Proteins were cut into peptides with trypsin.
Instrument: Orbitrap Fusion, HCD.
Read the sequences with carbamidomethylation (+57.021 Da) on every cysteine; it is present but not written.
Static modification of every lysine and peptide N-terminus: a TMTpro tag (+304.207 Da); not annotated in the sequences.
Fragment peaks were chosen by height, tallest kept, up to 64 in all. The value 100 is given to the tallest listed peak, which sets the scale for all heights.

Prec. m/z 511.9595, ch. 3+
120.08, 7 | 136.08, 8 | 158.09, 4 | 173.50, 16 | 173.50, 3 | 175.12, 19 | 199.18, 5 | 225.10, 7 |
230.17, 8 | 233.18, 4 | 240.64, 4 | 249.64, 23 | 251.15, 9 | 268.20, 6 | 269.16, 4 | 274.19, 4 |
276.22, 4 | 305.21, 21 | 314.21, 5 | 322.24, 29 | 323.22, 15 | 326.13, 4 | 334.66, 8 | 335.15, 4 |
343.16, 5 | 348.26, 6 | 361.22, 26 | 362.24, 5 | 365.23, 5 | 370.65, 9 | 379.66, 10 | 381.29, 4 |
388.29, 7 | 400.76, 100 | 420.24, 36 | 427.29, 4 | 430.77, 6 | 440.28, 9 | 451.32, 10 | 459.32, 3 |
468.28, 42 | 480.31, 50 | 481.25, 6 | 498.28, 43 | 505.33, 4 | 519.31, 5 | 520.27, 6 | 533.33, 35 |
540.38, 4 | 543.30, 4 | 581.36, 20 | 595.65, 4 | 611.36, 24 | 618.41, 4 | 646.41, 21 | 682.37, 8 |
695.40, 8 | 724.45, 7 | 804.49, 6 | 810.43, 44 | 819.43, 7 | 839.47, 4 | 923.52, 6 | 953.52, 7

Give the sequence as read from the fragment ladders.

Precursor m/z 511.9595, charge 3+, neutral mass 1532.857 Da.

We read the y series from the C-terminus, starting from water plus a proton (19.018):
y1 175.12: +156.10 = R
y2 274.19: +99.07 = V
y3 361.22: +87.03 = S
y4 498.28: +137.06 = H
y5 611.36: +113.08 = L/I
y6 724.45: +113.09 = L/I
y7 839.47: +115.02 = D
y8 953.52: +114.05 = N
MH+ minus the last y ion: 580.34 = possibly L/I + Y, after taking off the terminal +304.21

Here is the b series, read from the N-terminus and starting from a proton (1.007):
b1 468.28: +467.27 = Y with the terminal +304.21
b2 581.36: +113.08 = L/I
b3 695.40: +114.04 = N
b4 810.43: +115.03 = D
b5 923.52: +113.09 = L/I

Peptide: YLNDLIHSVR | calculated mass: 1532.864 Da. The masses do not tell L from I, so that choice is not read from the ladders.

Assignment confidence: 99%
Assigned peaks: imm Y (136.08); y1-NH3+ (158.09); y1+ (175.12); int(HS) (225.10); y4-H2O++ (240.64); y4++ (249.64); int(IH) (251.15); y2+ (274.19); tag ion (305.21); int(LND) (343.16); y3+ (361.22); y7++ (420.24); a1+ (440.28); b1+ (468.28); y4-NH3+ (481.25); y4+ (498.28); b2+ (581.36); y5+ (611.36); b3+ (695.40); y6+ (724.45); b4+ (810.43); y7+ (839.47); b5+ (923.52); y8+ (953.52)